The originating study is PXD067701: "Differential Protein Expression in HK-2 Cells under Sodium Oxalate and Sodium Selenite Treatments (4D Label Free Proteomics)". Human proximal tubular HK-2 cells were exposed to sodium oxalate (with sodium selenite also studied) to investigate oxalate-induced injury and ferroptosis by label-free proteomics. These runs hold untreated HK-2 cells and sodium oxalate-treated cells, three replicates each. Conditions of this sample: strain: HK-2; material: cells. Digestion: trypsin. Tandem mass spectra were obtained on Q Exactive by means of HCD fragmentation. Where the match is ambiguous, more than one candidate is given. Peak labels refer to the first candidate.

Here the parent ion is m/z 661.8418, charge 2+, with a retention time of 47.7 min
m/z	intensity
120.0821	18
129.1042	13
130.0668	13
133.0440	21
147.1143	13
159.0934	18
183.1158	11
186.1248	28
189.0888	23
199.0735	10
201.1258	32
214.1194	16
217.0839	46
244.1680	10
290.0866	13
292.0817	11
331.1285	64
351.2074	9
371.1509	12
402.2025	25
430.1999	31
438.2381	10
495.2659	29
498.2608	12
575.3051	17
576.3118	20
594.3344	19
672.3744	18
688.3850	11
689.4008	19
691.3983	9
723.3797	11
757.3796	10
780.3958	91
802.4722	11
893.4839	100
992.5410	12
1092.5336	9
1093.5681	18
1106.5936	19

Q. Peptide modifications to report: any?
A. No reportable modification.

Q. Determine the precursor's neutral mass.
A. 1321.669 Da, from (m/z − 1.00728) × 2.

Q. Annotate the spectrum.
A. 147.1143 [y1], 351.2074 [y3], 438.2381 [y4], 495.2659 [y5], 594.3344 [y6], 723.3797 [y7], 780.3958 [y8], 893.4839 [y9], 992.5410 [y10], 1106.5936 [y11], 217.0839 [b2], 331.1285 [b3], 430.1999 [b4], 129.1042 [y1-H2O], 576.3118 [y6-H2O], 199.0735 [b2-H2O], 189.0888 [a2], 402.2025 [a4], 186.1248 [internal NV-CO], 214.1194 [internal NV], 120.0821 [immonium F]

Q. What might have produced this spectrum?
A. SENVLGEVGSGFK
Posterior probability: 99%

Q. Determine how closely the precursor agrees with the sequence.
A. The theoretical m/z is 661.8330, which gives an error of +13.3 ppm.

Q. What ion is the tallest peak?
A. m/z 893.4839 is identified as y9, representing the last 9 residues (LGEVGSGFK), charge 1+.